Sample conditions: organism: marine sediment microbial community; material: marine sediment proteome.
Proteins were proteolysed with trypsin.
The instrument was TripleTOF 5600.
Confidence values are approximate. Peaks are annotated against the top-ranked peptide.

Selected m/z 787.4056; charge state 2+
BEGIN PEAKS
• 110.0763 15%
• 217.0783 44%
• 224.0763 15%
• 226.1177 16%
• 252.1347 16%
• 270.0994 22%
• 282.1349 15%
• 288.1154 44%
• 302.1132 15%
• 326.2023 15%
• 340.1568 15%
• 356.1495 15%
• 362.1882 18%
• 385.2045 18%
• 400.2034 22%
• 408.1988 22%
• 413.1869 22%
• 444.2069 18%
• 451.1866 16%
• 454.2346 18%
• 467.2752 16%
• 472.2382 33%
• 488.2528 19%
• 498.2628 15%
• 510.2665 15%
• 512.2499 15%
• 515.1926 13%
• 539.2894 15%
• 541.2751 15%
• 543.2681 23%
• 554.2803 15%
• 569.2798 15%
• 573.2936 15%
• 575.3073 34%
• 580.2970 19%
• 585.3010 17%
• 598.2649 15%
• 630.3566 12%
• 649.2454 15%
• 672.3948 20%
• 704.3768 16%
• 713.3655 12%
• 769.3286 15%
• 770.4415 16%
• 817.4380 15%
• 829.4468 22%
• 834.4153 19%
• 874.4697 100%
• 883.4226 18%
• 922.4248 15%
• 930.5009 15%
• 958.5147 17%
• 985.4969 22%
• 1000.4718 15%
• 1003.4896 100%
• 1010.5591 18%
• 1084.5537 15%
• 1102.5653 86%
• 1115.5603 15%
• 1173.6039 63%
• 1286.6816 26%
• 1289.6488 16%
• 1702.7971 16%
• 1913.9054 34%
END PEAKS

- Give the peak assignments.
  {"y5": 575.3073, "y7 +LE": 817.4380, "y8 +G": 874.4697, "y9 +E": 1003.4896, "y10 +V": 1102.5653, "y11 +A": 1173.6039, "y12 +L": 1286.6816, "b2 +TD": 217.0783, "b3 +A": 288.1154, "b5 +LA": 472.2382, "y9-H2O": 985.4969, "y10-H2O": 1084.5537, "y10-NH3++": 543.2681, "b5-H2O": 454.2346}

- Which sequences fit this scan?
  TDALAVEGLESALER
Certainty: near certain, 99%
Close rivals: nothing close